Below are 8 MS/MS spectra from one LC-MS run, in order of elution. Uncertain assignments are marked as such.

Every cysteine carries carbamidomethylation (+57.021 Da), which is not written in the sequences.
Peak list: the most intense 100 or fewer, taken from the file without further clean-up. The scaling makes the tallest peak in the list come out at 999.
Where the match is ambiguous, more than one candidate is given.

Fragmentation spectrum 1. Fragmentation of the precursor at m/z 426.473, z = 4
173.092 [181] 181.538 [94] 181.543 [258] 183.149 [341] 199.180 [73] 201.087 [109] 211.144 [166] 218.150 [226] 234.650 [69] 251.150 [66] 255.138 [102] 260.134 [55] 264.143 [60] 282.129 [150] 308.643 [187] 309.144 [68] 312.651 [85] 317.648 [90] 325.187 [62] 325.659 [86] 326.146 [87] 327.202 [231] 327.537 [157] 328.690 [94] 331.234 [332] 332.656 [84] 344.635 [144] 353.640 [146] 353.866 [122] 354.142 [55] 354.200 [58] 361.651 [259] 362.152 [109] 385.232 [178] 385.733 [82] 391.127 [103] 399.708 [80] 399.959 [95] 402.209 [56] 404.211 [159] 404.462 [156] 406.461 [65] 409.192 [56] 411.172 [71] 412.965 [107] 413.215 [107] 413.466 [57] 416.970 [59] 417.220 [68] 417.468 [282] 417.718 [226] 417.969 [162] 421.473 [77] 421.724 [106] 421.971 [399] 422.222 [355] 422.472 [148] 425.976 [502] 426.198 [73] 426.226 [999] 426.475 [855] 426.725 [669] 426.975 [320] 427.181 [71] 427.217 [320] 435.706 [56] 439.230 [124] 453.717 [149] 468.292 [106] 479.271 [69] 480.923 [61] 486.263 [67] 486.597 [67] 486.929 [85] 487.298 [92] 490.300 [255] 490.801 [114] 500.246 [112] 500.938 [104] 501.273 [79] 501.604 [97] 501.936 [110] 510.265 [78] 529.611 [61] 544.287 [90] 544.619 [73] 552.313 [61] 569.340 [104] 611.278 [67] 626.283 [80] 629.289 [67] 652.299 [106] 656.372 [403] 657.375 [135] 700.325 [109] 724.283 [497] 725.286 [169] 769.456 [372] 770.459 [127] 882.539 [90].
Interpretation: AELRDDPIISTHLAK + an aluminium ion in place of three protons (+23.958 Da) (site open) [90%]
Protein's organism: Homo sapiens
Annotation: parent^4 (426.475) | parent^4+i (426.725) | b6 (724.283) | y6 (656.372) | parent-H2O^4 (421.971) | y7 (769.456) | parent-H2O^4+i (422.222) | y3 (331.234) | parent^4+2i (426.975) | y9^2 (490.300) | y9^3 (327.202) | y2 (218.150) | a2 (173.092) | y7^2 (385.232) | b6+i (725.286) | y9^3+i (327.537) | parent-H2O^4+2i (422.472) | b6-H2O^2 (353.640) | y6+i (657.375) | y7+i (770.459) | int ISTH (439.230) | y9^2+i (490.801) | y13^3+i (501.936) | b2 (201.087) | y4 (468.292) | y5 (569.340) | y13^3 (501.604) | y6^2 (328.690) | y8 (882.539) | int STH (326.146) | y7^2+i (385.733) | b7^2 (411.172) | y4^2 (234.650) | y5-NH3 (552.313) | b6-H2O^2+i (354.142)

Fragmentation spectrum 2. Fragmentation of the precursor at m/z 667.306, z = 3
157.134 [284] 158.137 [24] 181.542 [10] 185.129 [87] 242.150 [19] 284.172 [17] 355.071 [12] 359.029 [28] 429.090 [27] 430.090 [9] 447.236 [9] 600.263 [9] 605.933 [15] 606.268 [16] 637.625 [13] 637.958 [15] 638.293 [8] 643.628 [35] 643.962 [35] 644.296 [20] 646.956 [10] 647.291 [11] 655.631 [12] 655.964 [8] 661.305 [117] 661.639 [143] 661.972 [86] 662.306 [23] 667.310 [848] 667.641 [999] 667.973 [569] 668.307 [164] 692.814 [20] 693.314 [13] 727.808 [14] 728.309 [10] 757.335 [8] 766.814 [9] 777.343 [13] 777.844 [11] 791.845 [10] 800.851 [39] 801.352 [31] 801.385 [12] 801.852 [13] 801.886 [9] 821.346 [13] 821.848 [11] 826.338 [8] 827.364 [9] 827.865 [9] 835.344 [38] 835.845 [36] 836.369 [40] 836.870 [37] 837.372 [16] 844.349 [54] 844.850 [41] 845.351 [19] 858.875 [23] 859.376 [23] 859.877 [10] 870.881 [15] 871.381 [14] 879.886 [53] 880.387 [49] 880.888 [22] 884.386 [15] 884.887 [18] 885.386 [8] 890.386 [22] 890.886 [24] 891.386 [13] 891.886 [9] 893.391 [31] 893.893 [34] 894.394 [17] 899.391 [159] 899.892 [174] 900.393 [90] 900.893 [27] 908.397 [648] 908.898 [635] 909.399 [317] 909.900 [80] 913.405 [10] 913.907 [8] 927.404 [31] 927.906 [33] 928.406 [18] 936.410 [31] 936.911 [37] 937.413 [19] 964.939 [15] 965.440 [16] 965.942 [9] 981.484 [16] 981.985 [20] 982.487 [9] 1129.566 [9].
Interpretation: AIGSASEGAQSSLQEVYHK + a calcium ion in place of two protons (+37.947 Da) (site open) [90%]
Protein's organism: Homo sapiens
Annotation: parent^3+i (667.641) | parent^3 (667.310) | y17^2 (908.397) | y17^2+i (908.898) | parent^3+2i (667.973) | y17^2+2i (909.399) | a2 (157.134) | y17-H2O^2+i (899.892) | parent^3+3i (668.307) | y17-H2O^2 (899.391) | parent-H2O^3+i (661.639) | parent-H2O^3 (661.305) | y17-H2O^2+2i (900.393) | b2 (185.129) | parent-H2O^3+2i (661.972) | y17^2+3i (909.900) | y16^2 (879.886) | y16^2+i (880.387) | y15^2 (836.369) | y14^2 (800.851) | y15^2+i (836.870) | y18^3 (643.628) | y18^3+i (643.962) | b18^2+i (927.906) | y14^2+i (801.352) | b18^2 (927.404) | y17-H2O^2+3i (900.893) | a2+i (158.137) | parent-H2O^3+3i (662.306) | y16^2+2i (880.888) | y18^3+2i (644.296) | b3 (242.150) | b18^2+2i (928.406) | y2 (284.172) | y15^2+2i (837.372) | y18^2+i (965.440) | y17^3+i (606.268) | y18^2 (964.939) | y17^3 (605.933) | y16-H2O^2 (870.881) | y16-H2O^2+i (871.381) | y14^2+2i (801.852) | y14-H2O^2 (791.845) | y3 (447.236) | y18^2+2i (965.942) | y15-H2O^2 (827.364) | y15-H2O^2+i (827.865) | y13^2 (757.335)

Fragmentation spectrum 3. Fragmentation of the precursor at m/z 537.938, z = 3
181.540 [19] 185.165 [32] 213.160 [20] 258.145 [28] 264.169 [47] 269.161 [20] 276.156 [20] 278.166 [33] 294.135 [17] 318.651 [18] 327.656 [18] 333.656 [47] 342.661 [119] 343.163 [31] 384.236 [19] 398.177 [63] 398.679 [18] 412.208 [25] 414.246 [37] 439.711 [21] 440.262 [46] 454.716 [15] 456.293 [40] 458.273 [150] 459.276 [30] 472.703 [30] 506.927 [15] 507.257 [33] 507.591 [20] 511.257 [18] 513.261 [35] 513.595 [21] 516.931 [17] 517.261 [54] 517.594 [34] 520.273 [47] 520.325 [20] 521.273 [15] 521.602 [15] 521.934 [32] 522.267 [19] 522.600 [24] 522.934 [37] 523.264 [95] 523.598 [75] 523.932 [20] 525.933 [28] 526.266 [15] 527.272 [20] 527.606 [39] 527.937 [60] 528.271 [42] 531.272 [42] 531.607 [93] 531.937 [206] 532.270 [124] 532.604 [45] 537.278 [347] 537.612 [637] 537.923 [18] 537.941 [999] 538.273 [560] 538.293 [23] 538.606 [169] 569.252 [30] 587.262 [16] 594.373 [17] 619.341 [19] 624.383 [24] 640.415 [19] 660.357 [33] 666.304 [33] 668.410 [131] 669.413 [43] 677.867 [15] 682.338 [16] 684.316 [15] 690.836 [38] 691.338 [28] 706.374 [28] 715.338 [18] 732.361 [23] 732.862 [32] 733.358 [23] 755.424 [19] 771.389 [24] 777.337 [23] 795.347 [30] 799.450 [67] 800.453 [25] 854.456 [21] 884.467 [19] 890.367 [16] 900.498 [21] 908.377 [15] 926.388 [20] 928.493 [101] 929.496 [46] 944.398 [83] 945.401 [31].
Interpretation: unassigned

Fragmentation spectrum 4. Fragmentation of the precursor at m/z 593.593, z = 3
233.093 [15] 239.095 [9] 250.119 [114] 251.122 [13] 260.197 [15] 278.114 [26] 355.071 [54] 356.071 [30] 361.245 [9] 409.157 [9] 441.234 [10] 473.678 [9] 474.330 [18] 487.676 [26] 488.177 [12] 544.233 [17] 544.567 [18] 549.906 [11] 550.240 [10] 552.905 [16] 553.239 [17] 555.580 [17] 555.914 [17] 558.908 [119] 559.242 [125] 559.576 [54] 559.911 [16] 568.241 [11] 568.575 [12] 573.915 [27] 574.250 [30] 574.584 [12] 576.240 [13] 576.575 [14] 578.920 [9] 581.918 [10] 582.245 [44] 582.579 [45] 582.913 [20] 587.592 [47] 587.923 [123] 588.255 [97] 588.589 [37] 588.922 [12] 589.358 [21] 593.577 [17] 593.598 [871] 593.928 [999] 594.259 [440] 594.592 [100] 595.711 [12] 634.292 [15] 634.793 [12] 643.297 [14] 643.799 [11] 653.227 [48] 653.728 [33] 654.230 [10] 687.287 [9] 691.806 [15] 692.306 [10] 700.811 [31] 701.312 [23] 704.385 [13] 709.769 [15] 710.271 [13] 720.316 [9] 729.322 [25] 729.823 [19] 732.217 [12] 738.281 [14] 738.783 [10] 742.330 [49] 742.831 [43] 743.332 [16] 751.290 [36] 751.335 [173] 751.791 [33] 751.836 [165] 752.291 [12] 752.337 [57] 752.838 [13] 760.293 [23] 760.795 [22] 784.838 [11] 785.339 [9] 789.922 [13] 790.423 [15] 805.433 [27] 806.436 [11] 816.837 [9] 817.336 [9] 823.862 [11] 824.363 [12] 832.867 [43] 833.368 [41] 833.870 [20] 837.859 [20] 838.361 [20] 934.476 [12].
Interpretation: NYTDEAIETDDLTIK plus a calcium ion in place of two protons (+37.947 Da), site not determined [90%]
Protein's organism: Homo sapiens
Annotation: parent^3+i (593.928) | parent^3 (593.598) | parent^3+2i (594.259) | y13^2 (751.335) | y13^2+i (751.836) | parent-NH3^3 (587.923) | a2 (250.119) | parent^3+3i (594.592) | parent-NH3^3+i (588.255) | y13^2+2i (752.337) | y13-H2O^2 (742.330) | parent-H2O^3 (587.592) | y13-H2O^2+i (742.831) | y14^2 (832.867) | y14^2+i (833.368) | parent-NH3^3+2i (588.589) | y12^2 (700.811) | y7 (805.433) | b2 (278.114) | y12^2+i (701.312) | y5 (589.358) | y14^2+2i (833.870) | y4 (474.330) | y14^3 (555.580) | y14^3+i (555.914) | y13-H2O^2+2i (743.332) | y11-H2O^2 (634.292) | y2 (260.197) | y12-H2O^2 (691.806) | y11^2 (643.297) | a2+i (251.122) | y6 (704.385) | y13^2+3i (752.838) | y14-H2O^2+i (824.363) | b6 (732.217) | y8 (934.476) | parent-NH3^3+3i (588.922) | y11-H2O^2+i (634.793) | y7+i (806.436) | y11^2+i (643.799) | y14-H2O^2 (823.862) | y12-H2O^2+i (692.306) | y3 (361.245)

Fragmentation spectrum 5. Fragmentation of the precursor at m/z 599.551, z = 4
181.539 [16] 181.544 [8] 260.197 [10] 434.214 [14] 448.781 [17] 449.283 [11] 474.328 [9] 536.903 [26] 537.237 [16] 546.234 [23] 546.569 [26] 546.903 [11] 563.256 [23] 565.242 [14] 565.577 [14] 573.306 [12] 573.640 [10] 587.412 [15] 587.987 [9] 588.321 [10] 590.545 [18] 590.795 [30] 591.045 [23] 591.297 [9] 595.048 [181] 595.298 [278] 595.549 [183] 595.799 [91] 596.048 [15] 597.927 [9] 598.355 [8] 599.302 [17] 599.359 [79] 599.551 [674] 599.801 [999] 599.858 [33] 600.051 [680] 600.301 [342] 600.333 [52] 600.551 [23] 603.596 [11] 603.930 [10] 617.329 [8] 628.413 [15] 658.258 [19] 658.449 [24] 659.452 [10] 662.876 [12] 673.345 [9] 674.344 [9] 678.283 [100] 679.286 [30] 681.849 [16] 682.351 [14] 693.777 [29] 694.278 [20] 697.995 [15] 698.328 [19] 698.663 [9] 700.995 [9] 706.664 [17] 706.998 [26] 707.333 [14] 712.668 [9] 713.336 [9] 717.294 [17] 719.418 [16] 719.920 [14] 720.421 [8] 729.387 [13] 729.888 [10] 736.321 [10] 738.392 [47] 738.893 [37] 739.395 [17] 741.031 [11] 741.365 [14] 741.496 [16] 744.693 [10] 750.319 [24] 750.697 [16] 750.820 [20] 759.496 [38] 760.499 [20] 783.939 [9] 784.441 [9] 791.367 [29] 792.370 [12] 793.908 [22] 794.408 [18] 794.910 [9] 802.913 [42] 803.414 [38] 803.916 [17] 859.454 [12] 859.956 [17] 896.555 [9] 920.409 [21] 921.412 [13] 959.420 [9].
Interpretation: RYNEDLELEDAIHTAILTLK + a calcium ion in place of two protons (+37.947 Da) (site open) [90%]
Protein's organism: Homo sapiens
Annotation: parent^4+i (599.801) | parent^4+2i (600.051) | parent^4 (599.551) | parent^4+3i (600.301) | parent-NH3^4 (595.298) | parent-NH3^4+i (595.549) | parent-H2O^4 (595.048) | b5 (678.283) | parent-NH3^4+2i (595.799) | y13^2 (738.392) | y14^2 (802.913) | y14^2+i (803.414) | y7 (759.496) | y13^2+i (738.893) | b5+i (679.286) | b6 (791.367) | b11^2 (693.777) | b13^3+i (546.569) | y6 (658.449) | b12^2 (750.319) | b13^3 (546.234) | b4 (563.256) | y14-H2O^2 (793.908) | b7 (920.409) | y7+i (760.499) | b12^2+i (750.820) | b11^2+i (694.278) | b10^2 (658.258) | y14-H2O^2+i (794.408) | y13^2+2i (739.395) | y8^2 (448.781) | y14^2+2i (803.916) | y15^2+i (859.956) | y12^2 (681.849) | parent-NH3^4+3i (596.048) | y5 (587.412) | b3 (434.214) | y12^2+i (682.351) | y13-H2O^2 (729.387) | b7+i (921.412) | y15^3 (573.306) | b6+i (792.370) | y15^2 (859.454) | b13^3+2i (546.903) | b15^3 (603.596) | y8^2+i (449.283) | y6+i (659.452) | y15^3+i (573.640) | y2 (260.197) | y13-H2O^2+i (729.888) | b15^3+i (603.930) | y8 (896.555) | b18^3 (712.668) | y4 (474.328) | y14-H2O^2+2i (794.910) | y11^2 (617.329)

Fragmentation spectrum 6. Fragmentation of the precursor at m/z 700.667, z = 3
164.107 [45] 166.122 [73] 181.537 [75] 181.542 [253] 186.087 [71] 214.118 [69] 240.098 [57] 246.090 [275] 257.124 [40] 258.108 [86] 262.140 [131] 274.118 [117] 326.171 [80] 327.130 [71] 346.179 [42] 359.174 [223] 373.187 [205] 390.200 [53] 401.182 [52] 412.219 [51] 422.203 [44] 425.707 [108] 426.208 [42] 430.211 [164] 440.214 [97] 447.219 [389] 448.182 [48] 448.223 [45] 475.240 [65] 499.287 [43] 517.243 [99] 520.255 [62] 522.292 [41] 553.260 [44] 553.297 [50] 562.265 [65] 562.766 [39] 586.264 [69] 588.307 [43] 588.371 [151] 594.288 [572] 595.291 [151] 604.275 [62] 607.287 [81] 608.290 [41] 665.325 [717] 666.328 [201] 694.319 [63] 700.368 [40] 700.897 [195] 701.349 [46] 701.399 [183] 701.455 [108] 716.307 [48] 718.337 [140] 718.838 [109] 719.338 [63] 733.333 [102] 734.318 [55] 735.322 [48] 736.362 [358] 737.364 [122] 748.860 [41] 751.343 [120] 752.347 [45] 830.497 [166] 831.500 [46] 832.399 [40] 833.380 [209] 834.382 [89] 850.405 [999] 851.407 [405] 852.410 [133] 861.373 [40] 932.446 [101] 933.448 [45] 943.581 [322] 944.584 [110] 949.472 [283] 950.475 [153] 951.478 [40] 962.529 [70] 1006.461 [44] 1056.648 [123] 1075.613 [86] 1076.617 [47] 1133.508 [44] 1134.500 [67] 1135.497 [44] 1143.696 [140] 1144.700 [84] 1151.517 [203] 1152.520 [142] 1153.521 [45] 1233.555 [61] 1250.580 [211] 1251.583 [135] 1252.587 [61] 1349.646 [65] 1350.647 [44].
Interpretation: MNLASSFVN[Ammonia-loss]GFVNAAFGQDK [70%]
Annotation: b8 (850.405) | y6 (665.325) | y5 (594.288) | b8+i (851.407) | y4 (447.219) | y7 (736.362) | y9 (949.472) | b2 (246.090) | b3 (359.174) | b12 (1250.580) | b8-NH3 (833.380) | b11 (1151.517) | y6+i (666.328) | b4 (430.211) | y9+i (950.475) | y5+i (595.291) | b11+i (1152.520) | b12+i (1251.583) | b8+2i (852.410) | y2 (262.140) | y7+i (737.364) | b7 (751.343) | y8^2 (425.707) | b7-H2O (733.333) | y9-NH3 (932.446) | b5 (517.243) | b8-NH3+i (834.382) | int NA (186.087) | b6-H2O (586.264) | int VN (214.118) | b11-NH3 (1134.500) | y13 (1349.646) | y9^2 (475.240) | b6 (604.275) | b12-NH3 (1233.555) | b12+2i (1252.587) | b7-NH3 (734.318) | y3 (390.200) | int FVN[Ammonia-loss]G (401.182) | b7-NH3+i (735.322) | int FGQD (448.182) | y4+i (448.223) | y9-NH3+i (933.448) | b7+i (752.347) | b11+2i (1153.521) | b11-NH3+i (1135.497) | b11-H2O (1133.508) | y13+i (1350.647) | y8^2+i (426.208) | y14^2 (748.860) | int NAA (257.124) | b8-H2O (832.399) | y9+2i (951.478)

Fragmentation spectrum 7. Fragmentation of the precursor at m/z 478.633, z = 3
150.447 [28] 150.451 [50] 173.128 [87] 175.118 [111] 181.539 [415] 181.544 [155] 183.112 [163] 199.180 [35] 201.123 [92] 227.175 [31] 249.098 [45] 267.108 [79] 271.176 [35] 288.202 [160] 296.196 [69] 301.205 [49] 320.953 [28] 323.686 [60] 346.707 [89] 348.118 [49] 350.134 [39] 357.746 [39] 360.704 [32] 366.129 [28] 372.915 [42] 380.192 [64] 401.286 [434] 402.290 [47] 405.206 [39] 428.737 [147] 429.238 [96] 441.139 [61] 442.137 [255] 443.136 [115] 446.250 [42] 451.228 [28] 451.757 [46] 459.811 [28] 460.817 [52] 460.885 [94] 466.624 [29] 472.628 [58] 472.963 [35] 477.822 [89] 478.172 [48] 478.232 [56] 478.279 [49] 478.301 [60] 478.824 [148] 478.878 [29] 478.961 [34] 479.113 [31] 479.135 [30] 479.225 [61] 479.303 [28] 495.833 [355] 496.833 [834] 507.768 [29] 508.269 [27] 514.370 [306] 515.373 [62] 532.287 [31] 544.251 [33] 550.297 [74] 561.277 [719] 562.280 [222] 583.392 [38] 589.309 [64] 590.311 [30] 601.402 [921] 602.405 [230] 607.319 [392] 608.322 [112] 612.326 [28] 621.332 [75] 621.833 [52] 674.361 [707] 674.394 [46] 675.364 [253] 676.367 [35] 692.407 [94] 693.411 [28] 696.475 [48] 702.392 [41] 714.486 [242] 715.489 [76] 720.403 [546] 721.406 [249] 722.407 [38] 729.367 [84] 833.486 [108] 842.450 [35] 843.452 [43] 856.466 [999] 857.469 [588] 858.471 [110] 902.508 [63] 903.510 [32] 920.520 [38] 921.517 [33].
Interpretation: EHIGIGLLSLLLR [99%]
Elemental formula: C66H116N18O17; Matched intensity: 38%; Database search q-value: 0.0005; Protein's organism: Homo sapiens
Annotation: y5 (601.402) | b7 (720.403) | y3 (401.286) | b6 (607.319) | y4 (514.370) | b7+i (721.406) | y6 (714.486) | y5+i (602.405) | y2 (288.202) | b6+i (608.322) | y1 (175.118) | b8 (833.486) | a7 (692.407) | b2 (267.108) | y6+i (715.489) | b5 (550.297) | b3 (380.192) | b6-H2O (589.309) | b9-H2O (902.508) | y4+i (515.373) | parent-H2O^3 (472.628) | y5^2 (301.205) | y6-H2O (696.475) | y3+i (402.290) | b9-H2O^2 (451.757) | b2-H2O (249.098) | b7-H2O (702.392) | y6^2 (357.746) | b7+2i (722.407) | b9 (920.520) | y5-H2O (583.392) | y2-NH3 (271.176) | parent-H2O^3+i (472.963) | b9+i (921.517) | b9-H2O+i (903.510) | b7^2 (360.704) | b5-H2O (532.287) | b6-H2O+i (590.311) | a7+i (693.411)

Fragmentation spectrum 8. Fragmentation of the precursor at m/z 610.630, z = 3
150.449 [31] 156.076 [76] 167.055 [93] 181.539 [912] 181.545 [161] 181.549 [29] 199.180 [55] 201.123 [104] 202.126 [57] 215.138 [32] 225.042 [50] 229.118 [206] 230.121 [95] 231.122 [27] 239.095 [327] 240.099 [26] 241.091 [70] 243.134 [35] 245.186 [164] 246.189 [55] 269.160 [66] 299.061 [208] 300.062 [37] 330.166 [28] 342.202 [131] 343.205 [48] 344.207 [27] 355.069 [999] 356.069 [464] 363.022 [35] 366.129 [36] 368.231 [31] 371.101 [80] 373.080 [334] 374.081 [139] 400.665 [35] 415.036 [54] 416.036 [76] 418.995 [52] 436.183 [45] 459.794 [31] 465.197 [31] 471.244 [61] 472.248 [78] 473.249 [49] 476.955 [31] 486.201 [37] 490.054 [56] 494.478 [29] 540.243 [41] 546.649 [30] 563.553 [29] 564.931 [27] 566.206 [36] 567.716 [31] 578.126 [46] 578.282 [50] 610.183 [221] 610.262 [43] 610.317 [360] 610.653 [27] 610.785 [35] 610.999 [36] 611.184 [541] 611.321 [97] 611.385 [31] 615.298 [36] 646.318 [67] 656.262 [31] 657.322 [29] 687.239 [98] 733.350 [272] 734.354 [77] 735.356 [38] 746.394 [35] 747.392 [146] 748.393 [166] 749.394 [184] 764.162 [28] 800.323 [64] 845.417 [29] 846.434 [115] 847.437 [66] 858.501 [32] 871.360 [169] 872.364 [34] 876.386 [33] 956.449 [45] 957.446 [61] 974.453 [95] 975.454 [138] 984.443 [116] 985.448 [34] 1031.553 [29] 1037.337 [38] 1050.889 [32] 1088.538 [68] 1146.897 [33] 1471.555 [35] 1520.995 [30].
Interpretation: NECDPALALLSDYVLH [90%]
Elemental formula: C80H124N20O27S; Matched intensity: 14%; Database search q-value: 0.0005; Protein's organism: Homo sapiens
Annotation: y6 (733.350) | b8 (871.360) | b9 (984.443) | y7 (846.434) | b6 (687.239) | y6+i (734.354) | y1 (156.076) | y5 (646.318) | y7+i (847.437) | y2 (269.160) | b7 (800.323) | a9 (956.449) | y6+2i (735.356) | b9+i (985.448) | b8+i (872.364) | y3 (368.231)

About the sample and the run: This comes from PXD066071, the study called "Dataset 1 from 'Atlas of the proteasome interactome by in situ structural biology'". The sample originates from Homo sapiens. Cells crosslinked with SDA and UV, streptavidin pull-down, TEV elution, digestion; peptides fractionated by size exclusion (Superdex 30) then SCX; Orbitrap Eclipse, BoxCar acquisition, optional FAIMS. The digest was prepared with trypsin. Measurements were performed with Orbitrap Eclipse as the instrument.